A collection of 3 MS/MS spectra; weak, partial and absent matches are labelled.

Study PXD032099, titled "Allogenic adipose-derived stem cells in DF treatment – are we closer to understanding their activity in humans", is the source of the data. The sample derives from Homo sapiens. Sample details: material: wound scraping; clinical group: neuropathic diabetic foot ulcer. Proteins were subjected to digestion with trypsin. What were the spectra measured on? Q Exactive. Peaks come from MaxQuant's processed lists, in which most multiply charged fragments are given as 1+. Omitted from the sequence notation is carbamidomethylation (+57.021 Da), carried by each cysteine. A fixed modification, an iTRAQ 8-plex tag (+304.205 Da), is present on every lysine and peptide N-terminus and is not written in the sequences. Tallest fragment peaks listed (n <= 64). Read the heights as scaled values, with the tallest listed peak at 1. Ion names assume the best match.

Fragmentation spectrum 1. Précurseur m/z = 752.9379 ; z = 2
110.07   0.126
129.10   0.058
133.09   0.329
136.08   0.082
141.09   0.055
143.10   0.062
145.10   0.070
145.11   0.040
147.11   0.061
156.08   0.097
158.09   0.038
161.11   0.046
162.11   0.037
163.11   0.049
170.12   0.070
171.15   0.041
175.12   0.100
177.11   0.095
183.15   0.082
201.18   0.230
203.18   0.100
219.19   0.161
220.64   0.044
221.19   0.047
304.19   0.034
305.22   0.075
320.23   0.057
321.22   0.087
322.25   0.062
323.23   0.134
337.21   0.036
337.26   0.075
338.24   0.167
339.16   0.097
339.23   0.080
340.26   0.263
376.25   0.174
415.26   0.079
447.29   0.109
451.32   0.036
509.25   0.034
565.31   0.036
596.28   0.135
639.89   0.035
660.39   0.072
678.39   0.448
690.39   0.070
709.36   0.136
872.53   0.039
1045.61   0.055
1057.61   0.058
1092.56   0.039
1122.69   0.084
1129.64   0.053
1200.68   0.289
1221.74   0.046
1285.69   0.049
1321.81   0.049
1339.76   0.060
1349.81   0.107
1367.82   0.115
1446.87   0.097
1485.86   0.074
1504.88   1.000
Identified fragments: immonium H (110.07), y(1)+ (156.08), b(1)+ (376.25), b(2)+ (447.29), b(7)++ (639.89), b(4)+ (690.39), y(6)+ (872.53), b(5)+ (1122.69), y(8)+ (1129.64), b(6)+ (1221.74), b(8)+ (1349.81), precursor+ (1504.88)
Rank 1: AAWGKVGAH
P(correct): 0.90
Alternative assignments: none
Elemental formula: C55[13C]14H109N19[15N]2O16; Monoisotopic mass: 1503.8772 Da; Order not fixed by the main ion series: none

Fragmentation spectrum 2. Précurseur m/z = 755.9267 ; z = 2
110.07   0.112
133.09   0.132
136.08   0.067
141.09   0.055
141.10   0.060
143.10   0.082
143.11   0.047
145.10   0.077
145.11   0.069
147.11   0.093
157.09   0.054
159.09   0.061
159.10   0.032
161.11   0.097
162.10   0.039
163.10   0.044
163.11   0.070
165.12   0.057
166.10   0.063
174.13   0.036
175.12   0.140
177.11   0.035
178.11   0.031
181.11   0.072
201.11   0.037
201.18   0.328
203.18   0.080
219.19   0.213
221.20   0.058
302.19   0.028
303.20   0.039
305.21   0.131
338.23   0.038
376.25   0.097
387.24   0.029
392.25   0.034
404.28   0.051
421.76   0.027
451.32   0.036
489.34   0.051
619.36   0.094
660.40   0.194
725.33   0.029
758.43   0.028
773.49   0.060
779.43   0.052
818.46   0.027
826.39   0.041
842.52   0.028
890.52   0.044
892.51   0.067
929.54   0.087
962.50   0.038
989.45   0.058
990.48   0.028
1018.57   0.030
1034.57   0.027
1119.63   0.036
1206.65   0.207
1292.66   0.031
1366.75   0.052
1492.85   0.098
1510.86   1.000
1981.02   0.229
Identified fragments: immonium Y (136.08), y(1)+ (175.12), b(1)+ (392.25), y(5)+ (619.36), b(5)+ (779.43), y(8)+ (890.52), b(6)+ (892.51), y(9)+ (1018.57), y(10)+ (1119.63), b(9)-NH3+ (1206.65), precursor+ (1510.86)
Rank 1: STQSAIPYALR
P(correct): 0.85
Alternative assignments: none
Elemental formula: C60[13C]7H111N18[15N]O20; Monoisotopic mass: 1509.8458 Da; Order not fixed by the main ion series: S4-A5, P7-L10

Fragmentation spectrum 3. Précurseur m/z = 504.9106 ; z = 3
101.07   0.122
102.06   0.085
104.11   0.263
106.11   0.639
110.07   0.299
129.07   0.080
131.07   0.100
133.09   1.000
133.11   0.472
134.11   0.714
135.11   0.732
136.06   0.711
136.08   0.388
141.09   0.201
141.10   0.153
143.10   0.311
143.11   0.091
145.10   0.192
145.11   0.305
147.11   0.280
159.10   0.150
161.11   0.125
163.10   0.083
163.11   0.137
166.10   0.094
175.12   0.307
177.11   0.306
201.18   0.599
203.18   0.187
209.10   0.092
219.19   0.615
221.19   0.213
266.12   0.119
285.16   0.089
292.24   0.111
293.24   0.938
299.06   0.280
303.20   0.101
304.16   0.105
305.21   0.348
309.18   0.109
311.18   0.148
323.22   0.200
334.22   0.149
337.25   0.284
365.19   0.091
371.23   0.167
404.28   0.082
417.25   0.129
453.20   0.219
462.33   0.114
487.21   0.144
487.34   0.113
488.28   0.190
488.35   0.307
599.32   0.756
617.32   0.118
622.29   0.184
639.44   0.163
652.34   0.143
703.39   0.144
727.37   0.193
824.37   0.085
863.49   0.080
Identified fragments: immonium E (102.06), y(1)+ (175.12), y(2)+ (304.16), tag ion (305.21), y(3)+ (417.25), y(4)+ (488.28)
Rank 1: MESGDEAAIER with an M+1 precursor
P(correct): 0.55
Alternative assignments: none